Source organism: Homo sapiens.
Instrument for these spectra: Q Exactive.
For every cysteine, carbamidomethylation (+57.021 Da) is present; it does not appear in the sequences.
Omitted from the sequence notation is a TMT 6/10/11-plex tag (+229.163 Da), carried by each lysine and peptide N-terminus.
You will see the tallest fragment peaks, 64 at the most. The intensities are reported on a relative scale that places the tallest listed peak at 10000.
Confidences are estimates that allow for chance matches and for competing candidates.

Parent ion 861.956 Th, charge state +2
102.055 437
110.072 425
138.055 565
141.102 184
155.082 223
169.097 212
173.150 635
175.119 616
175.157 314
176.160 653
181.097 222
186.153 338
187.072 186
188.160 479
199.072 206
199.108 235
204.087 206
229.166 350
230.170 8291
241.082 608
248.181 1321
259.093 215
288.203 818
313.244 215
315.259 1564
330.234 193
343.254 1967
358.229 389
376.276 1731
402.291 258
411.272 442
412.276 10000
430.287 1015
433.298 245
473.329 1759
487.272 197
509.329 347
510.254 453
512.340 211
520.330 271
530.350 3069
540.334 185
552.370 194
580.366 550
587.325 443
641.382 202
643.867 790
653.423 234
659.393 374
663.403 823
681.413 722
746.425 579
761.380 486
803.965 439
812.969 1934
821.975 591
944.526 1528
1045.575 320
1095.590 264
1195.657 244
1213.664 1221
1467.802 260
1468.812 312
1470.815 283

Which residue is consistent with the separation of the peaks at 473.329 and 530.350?
A residue mass of 57.021, that of glycine (G), matches the observed gap of 57.021.

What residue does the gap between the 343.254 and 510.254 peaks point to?
The match is serine (S) with phosphorylation: gap 167.000, residue mass 166.998.

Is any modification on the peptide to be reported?
Yes. Modification entry: phosphorylation on S2.

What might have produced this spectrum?
  LS[+79.9663]PATPTSEGPK, 0.99

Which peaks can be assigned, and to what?
- y1, 376.28
- y2, 473.33
- y3, 530.35
- y4, 659.39
- y5, 746.43
- y7, 944.53
- y8, 1045.58
- y10, 1213.66
- b1, 343.25
- b2, 510.25
- y3-H2O, 512.34
- y4-H2O, 641.38
- y10-H2O, 1195.66
- b2-H3PO4, 412.28
- b3-H3PO4, 509.33
- b4-H3PO4, 580.37
- b5-H3PO4, 681.41
- b5-H2O, 761.38
- b9-H3PO4, 1095.59
- a1, 315.26
- parent-H3PO4^2+, 812.97
- PA-CO internal, 141.10
- GP internal, 155.08
- PA internal, 169.10
- TP-H2O internal, 181.10
- EG internal, 187.07
- TP internal, 199.11
- Imm-E, 102.06
- intact tag, 230.17